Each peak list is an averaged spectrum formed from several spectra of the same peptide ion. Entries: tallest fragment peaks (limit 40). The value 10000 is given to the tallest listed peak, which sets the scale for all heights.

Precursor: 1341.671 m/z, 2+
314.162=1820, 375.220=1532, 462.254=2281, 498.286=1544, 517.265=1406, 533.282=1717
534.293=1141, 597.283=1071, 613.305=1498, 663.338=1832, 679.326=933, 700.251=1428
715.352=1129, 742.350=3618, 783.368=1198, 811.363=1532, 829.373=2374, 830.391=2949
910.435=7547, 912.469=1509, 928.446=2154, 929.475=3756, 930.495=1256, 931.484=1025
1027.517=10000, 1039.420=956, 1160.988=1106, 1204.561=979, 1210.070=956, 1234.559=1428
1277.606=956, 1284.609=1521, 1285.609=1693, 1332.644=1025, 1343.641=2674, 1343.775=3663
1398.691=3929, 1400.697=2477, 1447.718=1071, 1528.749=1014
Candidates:
#1 DVVVAEESVVQEPVSDAPVAEASEVK - high
Modified residues: none
Formula: C115H188N28O45
Calculated mass: 2681.3283 Da
Intensity explained: 62%
Stretches of unproven order: D1-V3, V4-E6, Q11-E12, P13-A17, P18-E21, E24-K26
Fragment annotation:
- b3, 314.162
- y3, 375.220
- y4, 462.254
- y5, 533.282
- y5 isotope, 534.293
- b6, 613.305
- y7-H2O, 715.352
- b7, 742.350
- b8-H2O, 811.363
- b8, 829.373
- b9-H2O, 910.435
- y9-NH3, 912.469
- b9, 928.446
- y9, 929.475
- b10, 1027.517
- b12, 1284.609
- b12 isotope, 1285.609
- precursor-H2O++, 1332.644
- y14, 1398.691

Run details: Sample organism: Zea mays. Note that fragmentation was by CID.